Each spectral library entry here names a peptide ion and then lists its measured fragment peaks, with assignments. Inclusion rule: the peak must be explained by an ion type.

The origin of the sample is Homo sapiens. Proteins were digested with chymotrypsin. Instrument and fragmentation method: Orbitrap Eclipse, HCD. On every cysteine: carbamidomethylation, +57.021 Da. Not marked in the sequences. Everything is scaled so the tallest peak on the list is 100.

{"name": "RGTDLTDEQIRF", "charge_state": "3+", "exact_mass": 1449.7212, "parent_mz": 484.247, "mz_values": [120.080, 166.085, 217.081, 229.118, 242.149, 245.075, 313.664, 322.186, 430.204, 435.270, 543.288, 546.300, 563.329, 626.327, 644.334, 674.362, 692.372, 759.362, 790.376, 807.397, 908.452], "intensity_values": [16, 13, 8, 5, 9, 6, 5, 14, 100, 18, 34, 8, 26, 8, 6, 11, 26, 18, 5, 32, 7], "assignment": ["imm(F)", "y1", "int(TD)", "int(DL)", "int(QI)", "int(DE)", "b6-H2O^2", "y2", "b4", "y3", "b5", "y4-NH3", "y4", "b6-H2O", "b6", "y5-H2O", "y5", "b7", "y6-NH3", "y6", "y7"]}
Probability: 99%

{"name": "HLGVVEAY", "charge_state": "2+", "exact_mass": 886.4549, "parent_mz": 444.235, "mz_values": [136.076, 182.081, 223.155, 251.149, 253.119, 290.161, 308.172, 379.245, 407.241, 478.314, 506.309, 635.351, 706.389], "intensity_values": [92, 100, 22, 45, 18, 8, 22, 12, 47, 8, 36, 36, 11], "assignment": ["imm(Y)", "y1", "a2", "b2", "y2", "b3-H2O", "b3", "a4", "b4", "a5", "b5", "b6", "b7"]}
Probability: 99%

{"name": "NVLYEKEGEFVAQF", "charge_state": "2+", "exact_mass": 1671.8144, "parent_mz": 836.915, "mz_values": [120.080, 166.086, 186.123, 214.118, 276.134, 277.118, 294.144, 298.103, 316.112, 327.204, 334.140, 690.347, 1062.499, 1183.573, 1209.579, 1346.619, 1347.624], "intensity_values": [77, 61, 100, 82, 56, 83, 16, 21, 15, 35, 15, 25, 41, 14, 18, 12, 14], "assignment": ["imm(F)", "y1", "a2", "b2", "y2-H2O", "y2-NH3", "y2", "int(EGE-H2O)", "int(EGE)", "b3", "int(GEF)", "b12^2", "b9", "y10", "b10", "y11", "y11 13C"]}
Probability: 99%

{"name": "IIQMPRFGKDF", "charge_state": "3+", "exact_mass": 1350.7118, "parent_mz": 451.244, "mz_values": [120.081, 166.086, 199.180, 227.175, 281.113, 433.729, 499.252, 554.274, 554.769, 586.347, 701.371, 866.450, 997.490, 1108.519, 1125.547], "intensity_values": [30, 14, 53, 8, 12, 9, 7, 20, 30, 17, 25, 100, 41, 6, 10], "assignment": ["imm(F)", "y1", "a2", "b2", "y2", "y7^2", "y8^2", "y9-H2O^2", "y9-NH3^2", "int(PRFGK)", "int(PRFGKD)", "y7", "y8", "y9-NH3", "y9"]}
Probability: 99%

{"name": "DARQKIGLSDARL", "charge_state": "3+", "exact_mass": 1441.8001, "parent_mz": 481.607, "mz_values": [132.101, 159.076, 187.071, 240.134, 258.146, 343.172, 347.702, 348.199, 356.709, 359.240, 471.230, 474.267, 484.297, 561.299, 599.326, 674.376, 731.405, 769.426, 844.493], "intensity_values": [9, 16, 9, 10, 9, 12, 17, 9, 27, 61, 9, 13, 10, 53, 60, 13, 100, 12, 10], "assignment": ["y1", "a2", "b2", "int(GLS-H2O)", "int(GLS)", "b3", "b6-H2O^2", "b6-NH3^2", "b6^2", "y3", "b4", "y4", "int(ARQK)", "y5", "b5", "y6", "y7", "b7", "y8"]}
Probability: 99%